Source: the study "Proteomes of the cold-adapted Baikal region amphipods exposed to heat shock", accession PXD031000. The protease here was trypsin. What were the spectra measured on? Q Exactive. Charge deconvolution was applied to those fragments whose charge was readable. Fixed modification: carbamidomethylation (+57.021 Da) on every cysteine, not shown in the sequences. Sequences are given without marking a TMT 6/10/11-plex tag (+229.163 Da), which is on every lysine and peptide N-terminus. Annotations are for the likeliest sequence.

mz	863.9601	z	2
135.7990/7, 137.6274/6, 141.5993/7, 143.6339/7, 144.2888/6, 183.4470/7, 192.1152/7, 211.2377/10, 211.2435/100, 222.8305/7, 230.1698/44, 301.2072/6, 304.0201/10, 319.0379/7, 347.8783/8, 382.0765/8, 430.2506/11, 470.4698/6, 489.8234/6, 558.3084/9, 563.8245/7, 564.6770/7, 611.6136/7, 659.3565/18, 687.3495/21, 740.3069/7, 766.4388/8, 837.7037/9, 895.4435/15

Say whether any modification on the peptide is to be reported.
No modification to report.

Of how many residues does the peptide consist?
It contains 11 residues.

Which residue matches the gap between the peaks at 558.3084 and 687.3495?
With a residue mass of 129.0426, glutamate (E) matches the gap of 129.0411.

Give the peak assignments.
m/z 230.1698: intact tag
m/z 301.2072: b1
m/z 430.2506: b2
m/z 558.3084: b3
m/z 659.3565: a4
m/z 687.3495: b4
m/z 895.4435: b6

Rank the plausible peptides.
{"AEQEHAQAQEK": 0.99}

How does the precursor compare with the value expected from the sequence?
Theoretical m/z = 863.9599, thus error = +0.3 ppm.